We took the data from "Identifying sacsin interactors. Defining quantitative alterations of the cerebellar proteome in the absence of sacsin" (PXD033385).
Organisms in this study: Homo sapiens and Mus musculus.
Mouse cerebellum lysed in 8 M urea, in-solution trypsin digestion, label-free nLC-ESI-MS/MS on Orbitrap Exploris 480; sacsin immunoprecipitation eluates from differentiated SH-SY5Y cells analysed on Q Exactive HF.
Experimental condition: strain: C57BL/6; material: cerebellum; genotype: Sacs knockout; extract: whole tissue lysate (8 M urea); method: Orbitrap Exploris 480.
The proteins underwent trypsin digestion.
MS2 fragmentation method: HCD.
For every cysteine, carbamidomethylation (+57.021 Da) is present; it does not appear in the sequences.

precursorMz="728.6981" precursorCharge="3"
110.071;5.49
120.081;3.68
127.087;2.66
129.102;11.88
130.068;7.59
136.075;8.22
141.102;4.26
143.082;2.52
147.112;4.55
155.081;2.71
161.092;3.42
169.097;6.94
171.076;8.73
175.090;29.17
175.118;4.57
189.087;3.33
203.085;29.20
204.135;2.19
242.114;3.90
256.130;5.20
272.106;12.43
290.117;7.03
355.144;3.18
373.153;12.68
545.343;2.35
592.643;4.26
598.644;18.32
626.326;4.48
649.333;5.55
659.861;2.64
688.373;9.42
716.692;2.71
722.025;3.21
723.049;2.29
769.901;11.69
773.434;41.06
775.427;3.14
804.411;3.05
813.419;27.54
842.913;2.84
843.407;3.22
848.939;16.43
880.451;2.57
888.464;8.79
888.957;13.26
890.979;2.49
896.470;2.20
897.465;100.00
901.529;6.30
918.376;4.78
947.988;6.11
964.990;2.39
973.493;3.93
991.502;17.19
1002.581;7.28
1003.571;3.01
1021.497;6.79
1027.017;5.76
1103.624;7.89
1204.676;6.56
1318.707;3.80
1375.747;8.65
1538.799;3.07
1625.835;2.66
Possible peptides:
  MASTPASYGNTTTKPMGLLSR: 99%
Formula: C92H154N26O31S2; Calculated mass: 2183.0715 Da; Mass error: +0.5 ppm; Share of listed intensity explained: 78%; Protein match: Sec1 family domain-containing protein 1 (Scfd1, Q8BRF7); Taxon: Mus musculus; Measured neutral mass: 2183.072 Da; Order taken from the database: P15-M16, G17-S20
Peaks accounted for: 136.075 [Y immonium], 141.102 [int PA-28], 161.092 [int ST-28], 169.097 [int PA], 171.076 [int ST-18], 175.090 [a2], 175.118 [y1], 189.087 [int ST], 203.085 [b2], 256.130 [int PAS], 272.106 [b3-18], 290.117 [b3], 373.153 [b4-18], 545.343 [y5], 659.861 [y12^2+], 688.373 [y13^2+], 769.901 [y14^2+], 773.434 [y7], 804.411 [y15-18^2+], 813.419 [y15^2+], 848.939 [y16^2+], 888.464 [y17-18^2+], 888.957 [y17-17^2+], 897.465 [y17^2+], 901.529 [y8], 947.988 [y18^2+], 991.502 [y19^2+], 1002.581 [y9], 1027.017 [y20^2+], 1103.624 [y10], 1204.676 [y11], 1318.707 [y12], 1375.747 [y13], 1538.799 [y14], 1625.835 [y15]